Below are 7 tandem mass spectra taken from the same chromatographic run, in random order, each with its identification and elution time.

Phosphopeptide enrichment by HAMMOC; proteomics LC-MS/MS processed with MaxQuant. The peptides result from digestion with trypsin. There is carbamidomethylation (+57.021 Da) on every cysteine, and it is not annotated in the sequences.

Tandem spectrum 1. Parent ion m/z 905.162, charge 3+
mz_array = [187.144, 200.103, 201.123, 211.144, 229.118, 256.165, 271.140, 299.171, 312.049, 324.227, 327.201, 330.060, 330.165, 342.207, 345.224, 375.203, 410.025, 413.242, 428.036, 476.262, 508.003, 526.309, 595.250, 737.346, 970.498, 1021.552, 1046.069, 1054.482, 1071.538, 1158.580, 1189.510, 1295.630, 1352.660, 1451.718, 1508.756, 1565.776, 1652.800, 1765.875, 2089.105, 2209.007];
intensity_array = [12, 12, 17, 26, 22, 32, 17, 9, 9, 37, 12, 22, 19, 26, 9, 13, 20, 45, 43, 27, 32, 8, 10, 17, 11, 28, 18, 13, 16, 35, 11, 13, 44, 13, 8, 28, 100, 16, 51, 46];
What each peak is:
internal AQ 200.103
internal IS 201.123
internal PL 211.144
b3 256.165
internal AAQ 271.140
internal QAV 299.171
internal PLL 324.227
b4 327.201
y3 345.224
y8 970.498
y9 1071.538
y10 1158.580
y11 1295.630
y12 1352.660
y13 1451.718
y14 1508.756
y15 1565.776
y16 1652.800
y17 1765.875
y20 2089.105
Matches:
- LAAAQAVPLLISGGVGHSTGYLYEAVR - confident, 99%
Eluted at 64.2 min

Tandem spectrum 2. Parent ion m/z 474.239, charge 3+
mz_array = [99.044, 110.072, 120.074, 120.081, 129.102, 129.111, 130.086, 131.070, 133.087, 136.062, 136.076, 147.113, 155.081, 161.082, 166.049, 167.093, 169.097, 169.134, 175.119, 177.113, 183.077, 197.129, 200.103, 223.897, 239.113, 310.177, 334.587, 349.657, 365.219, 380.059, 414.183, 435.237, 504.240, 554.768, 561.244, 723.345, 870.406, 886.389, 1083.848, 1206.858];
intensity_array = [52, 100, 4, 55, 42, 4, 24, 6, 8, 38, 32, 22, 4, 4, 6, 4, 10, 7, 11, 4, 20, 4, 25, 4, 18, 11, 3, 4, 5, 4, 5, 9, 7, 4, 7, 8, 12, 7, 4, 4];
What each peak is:
immonium H 110.072
immonium F 120.081
y1-18 129.102
y1-17 130.086
immonium Y 136.076
y1 147.113
b2-17 183.077
b2 200.103
internal TH 239.113
y2 310.177
y7^2 504.240
y8^2 554.768
internal HFFE 561.244
y5 723.345
y6 870.406
Matches:
- AQITHFFEHYK - confident, 99%
Eluted at 41.1 min

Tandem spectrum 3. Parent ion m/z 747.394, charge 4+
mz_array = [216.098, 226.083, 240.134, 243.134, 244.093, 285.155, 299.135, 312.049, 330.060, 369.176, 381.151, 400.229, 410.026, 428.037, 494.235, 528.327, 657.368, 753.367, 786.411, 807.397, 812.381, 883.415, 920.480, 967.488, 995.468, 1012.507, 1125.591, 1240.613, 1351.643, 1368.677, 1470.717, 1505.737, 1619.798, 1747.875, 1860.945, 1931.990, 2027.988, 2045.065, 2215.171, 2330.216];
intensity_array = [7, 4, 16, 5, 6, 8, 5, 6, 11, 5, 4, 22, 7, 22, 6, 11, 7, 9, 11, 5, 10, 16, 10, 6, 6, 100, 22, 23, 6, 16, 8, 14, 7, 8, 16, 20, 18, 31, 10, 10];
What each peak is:
internal GAS 216.098
internal EN-18 226.083
b3-18 240.134
internal LE 243.134
internal EN 244.093
internal NGL 285.155
internal HQD 381.151
y3 400.229
internal LHQD 494.235
y4 528.327
y5 657.368
y12^2 753.367
y6 786.411
b9-17 812.381
y8 1012.507
y9 1125.591
y10 1240.613
y11-17 1351.643
y11 1368.677
y12 1505.737
y14 1747.875
y15 1860.945
y16 1931.990
y17 2045.065
y19 2215.171
Matches:
- VTGASLENGLLAIELHQDIPEEEKPQR - confident, 99%
Eluted at 57.5 min

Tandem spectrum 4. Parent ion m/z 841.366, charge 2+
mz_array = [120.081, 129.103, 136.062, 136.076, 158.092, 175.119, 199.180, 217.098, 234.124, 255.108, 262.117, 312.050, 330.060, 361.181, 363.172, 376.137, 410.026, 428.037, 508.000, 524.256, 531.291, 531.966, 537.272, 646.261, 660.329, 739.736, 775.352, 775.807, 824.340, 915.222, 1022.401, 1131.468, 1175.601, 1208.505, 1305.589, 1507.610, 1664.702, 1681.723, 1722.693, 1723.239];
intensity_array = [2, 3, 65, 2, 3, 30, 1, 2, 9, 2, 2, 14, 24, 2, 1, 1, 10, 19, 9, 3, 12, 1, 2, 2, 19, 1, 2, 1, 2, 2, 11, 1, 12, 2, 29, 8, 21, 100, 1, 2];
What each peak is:
immonium F 120.081
y1-17 158.092
y1 175.119
a2 234.124
b2 262.117
y3 361.181
y5 531.291
y6 660.329
y7 775.352
b8 1022.401
y11 1305.589
b13 1507.610
p 1681.723
Matches:
- NFDNMREDEGLADR - confident, 99%
Eluted at 38.2 min

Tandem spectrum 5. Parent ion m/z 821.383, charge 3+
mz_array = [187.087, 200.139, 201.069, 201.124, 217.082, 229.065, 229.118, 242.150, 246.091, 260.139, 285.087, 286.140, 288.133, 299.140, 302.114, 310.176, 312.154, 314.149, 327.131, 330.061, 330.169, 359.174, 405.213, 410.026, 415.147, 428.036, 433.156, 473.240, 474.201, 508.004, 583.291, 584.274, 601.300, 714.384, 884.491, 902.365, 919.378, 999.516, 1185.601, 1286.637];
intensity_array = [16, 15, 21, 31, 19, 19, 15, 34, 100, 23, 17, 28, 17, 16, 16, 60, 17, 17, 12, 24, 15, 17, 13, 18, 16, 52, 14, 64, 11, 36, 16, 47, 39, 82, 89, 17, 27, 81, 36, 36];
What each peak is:
internal ID-28 201.124
internal DT 217.082
b2-17 229.065
internal ID 229.118
internal LQ 242.150
b2 246.091
internal TW-28 260.139
internal DGI 286.140
internal TW 288.133
internal WD 302.114
y2 310.176
internal IDT-18 312.154
internal IDT 330.169
b3 359.174
internal LQY 405.213
internal DTDT 433.156
y3 473.240
b4 474.201
y4-18 583.291
y4-17 584.274
y4 601.300
y5 714.384
y7 884.491
b8-17 902.365
b8 919.378
y8 999.516
y9 1185.601
y10 1286.637
Matches:
- MNIDTDTQWATWDGILQYYK - confident, 99%
Eluted at 73.5 min

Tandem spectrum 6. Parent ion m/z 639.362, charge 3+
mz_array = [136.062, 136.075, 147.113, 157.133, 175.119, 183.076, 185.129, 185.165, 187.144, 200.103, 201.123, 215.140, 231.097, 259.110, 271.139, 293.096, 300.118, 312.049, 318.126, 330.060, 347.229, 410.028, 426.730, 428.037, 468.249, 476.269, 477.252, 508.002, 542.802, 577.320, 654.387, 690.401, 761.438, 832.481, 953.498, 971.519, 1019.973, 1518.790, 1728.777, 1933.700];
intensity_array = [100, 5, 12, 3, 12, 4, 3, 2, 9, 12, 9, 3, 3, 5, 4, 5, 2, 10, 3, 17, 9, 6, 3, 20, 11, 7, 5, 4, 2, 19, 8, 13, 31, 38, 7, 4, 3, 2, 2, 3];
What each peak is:
y1 147.113
internal AL-28 157.133
b2-17 183.076
internal AL 185.129
internal TL-28 187.144
b2 200.103
internal SL 201.123
internal TL 215.140
internal TE 231.097
b3 271.139
internal EST-18 300.118
internal EST 318.126
y3 347.229
b9-18^2 426.730
y4 476.269
b10-18^2 477.252
b11^2 542.802
y5 577.320
b7 654.387
y6 690.401
y7 761.438
y8 832.481
b10-18 953.498
b10 971.519
Matches:
- AQAKAALESTLAAITESLK - confident, 99%
Eluted at 65.9 min

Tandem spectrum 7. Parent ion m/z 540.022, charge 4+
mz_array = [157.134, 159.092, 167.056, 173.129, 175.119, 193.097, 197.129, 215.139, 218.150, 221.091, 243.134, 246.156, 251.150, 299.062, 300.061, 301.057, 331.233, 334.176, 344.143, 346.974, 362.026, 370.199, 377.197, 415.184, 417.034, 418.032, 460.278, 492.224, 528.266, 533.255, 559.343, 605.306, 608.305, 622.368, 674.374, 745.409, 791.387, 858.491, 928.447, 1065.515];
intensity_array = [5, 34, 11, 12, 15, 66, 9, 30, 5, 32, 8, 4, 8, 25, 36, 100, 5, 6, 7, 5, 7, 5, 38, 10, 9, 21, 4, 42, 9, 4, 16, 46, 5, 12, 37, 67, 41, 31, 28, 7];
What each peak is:
immonium W 159.092
y1 175.119
a2 215.139
b2 243.134
y2 246.156
y3 377.197
y4 492.224
y8^2 533.255
y5 605.306
y6 791.387
y7 928.447
y8 1065.515
Matches:
- EIIKDDQHLHHWLDMAR - confident, 99%
Eluted at 46.0 min